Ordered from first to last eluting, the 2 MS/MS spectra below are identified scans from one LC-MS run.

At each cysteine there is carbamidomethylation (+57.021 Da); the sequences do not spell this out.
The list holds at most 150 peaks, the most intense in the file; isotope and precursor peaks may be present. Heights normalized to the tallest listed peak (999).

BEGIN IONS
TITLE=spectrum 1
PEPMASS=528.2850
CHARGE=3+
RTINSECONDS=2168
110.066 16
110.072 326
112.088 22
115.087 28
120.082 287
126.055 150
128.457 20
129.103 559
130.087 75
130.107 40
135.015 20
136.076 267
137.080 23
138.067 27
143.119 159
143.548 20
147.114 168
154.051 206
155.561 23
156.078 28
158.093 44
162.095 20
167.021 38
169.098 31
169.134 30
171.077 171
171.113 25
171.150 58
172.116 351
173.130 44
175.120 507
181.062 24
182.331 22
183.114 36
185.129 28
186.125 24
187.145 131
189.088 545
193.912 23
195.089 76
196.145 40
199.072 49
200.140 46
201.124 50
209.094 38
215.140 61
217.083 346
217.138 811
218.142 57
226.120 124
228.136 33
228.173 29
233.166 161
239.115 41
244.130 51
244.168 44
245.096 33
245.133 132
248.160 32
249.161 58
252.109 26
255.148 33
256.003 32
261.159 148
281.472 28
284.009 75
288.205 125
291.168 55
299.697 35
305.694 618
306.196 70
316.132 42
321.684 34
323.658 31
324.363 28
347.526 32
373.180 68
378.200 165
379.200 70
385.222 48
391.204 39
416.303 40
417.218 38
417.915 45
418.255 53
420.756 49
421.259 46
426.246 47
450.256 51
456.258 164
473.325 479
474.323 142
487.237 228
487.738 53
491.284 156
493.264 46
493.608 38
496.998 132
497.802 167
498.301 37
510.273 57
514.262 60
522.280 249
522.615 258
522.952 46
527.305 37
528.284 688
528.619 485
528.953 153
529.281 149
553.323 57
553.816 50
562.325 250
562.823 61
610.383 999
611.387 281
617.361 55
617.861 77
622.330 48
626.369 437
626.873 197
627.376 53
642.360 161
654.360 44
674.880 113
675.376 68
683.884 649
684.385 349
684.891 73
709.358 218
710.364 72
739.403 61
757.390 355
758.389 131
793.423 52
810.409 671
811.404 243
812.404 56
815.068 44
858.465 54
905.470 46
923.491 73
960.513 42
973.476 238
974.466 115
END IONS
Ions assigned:
y1+ +R	175.120
y2+ +L	288.205
y3+ +K	416.303
y4+ +G	473.325
y5+ +H	610.383
y5++	305.694
y8++ +RLD	497.802
y9++ +E	562.325
y10++ +K	626.369
y10+++	417.915
y11++ +D	683.884
y11+++	456.258
b2+ +SE	217.083
b6++	373.180
b8+ +LD	973.476
b8++	487.237
y1-NH3+	158.093
y3-NH3++	200.140
y9-H2O++	553.323
y9-NH3++	553.816
y10-H2O++	617.361
y10-NH3++	617.861
y11-H2O++	674.880
y12-H2O++	739.403
b2-H2O+	199.072
a2+	189.088
precursor-H2O+++	522.280
precursor+++	528.284
int. GK	186.125
int. HG	195.089
int. DK	244.130
int. RLD	385.222
int. ERLD	514.262
immonium H	110.072
immonium R-NH3	112.088
y5++ iso1	306.196
b8++ iso1	487.738
y8++ iso1	498.301
precursor-H2O+++ iso1	522.615
precursor-H2O+++ iso2	522.952
precursor+++ iso1	528.619
precursor+++ iso2	528.953
y9++ iso1	562.823
y5+ iso1	611.387
y10++ iso1	626.873
y10++ iso2	627.376
y11-H2O++ iso1	675.376
y11++ iso1	684.385
y11++ iso2	684.891
Match: SEDKERLDHGKLR
How sure: 0.99
Alternative assignments: -
Calculated mass: 1581.8223 Da
Matched intensity: 52%
Precursor neutral mass: 1581.833 Da

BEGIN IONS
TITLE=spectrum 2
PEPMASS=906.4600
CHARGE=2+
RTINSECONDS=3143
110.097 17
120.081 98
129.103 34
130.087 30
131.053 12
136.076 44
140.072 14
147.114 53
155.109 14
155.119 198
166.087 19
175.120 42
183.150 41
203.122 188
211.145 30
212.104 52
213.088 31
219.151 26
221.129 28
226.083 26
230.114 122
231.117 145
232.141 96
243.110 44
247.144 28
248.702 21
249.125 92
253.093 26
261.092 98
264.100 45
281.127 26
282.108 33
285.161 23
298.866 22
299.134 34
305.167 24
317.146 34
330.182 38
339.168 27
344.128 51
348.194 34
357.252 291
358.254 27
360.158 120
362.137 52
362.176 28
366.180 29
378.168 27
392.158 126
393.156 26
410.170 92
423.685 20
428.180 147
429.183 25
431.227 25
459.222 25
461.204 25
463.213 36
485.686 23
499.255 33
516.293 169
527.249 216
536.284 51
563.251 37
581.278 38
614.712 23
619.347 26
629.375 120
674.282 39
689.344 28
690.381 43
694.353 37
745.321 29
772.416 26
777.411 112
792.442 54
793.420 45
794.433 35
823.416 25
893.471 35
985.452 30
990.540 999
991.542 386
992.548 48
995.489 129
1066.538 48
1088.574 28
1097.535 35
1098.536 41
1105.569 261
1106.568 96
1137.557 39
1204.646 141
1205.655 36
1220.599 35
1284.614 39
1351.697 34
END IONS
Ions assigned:
y1+ +R	175.120
y2+ +G	232.141
y5+ +GNI	516.293
y6+ +I	629.375
y7+ +Y	792.442
y8+ +T	893.471
y9+ +P	990.540
y10+ +D	1105.569
y11+ +V	1204.646
y12+ +F	1351.697
b2+ +VM	231.117
b3+ +E	360.158
b4+ +T	461.204
y5-NH3+	499.255
b6-H2O+	689.344
a2+	203.122
int. DP	213.088
int. FV-CO	219.151
int. TF-CO	221.129
int. FV	247.144
int. TF	249.125
int. ME	261.092
int. TFV-H2O	330.182
int. MET-H2O	344.128
int. TFV	348.194
int. MET	362.137
int. ETF	378.168
int. FVDP	459.222
immonium F	120.081
immonium Y	136.076
y9+ iso1	991.542
y9+ iso2	992.548
y10+ iso1	1106.568
y11+ iso1	1205.655
Match: VMETFVDPTYIGNIGR
How sure: 0.99
Alternative assignments: -
Calculated mass: 1810.8924 Da
Matched intensity: 54%
Precursor neutral mass: 1810.905 Da

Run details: Sample source (organism): Homo sapiens. Dissociation method: HCD.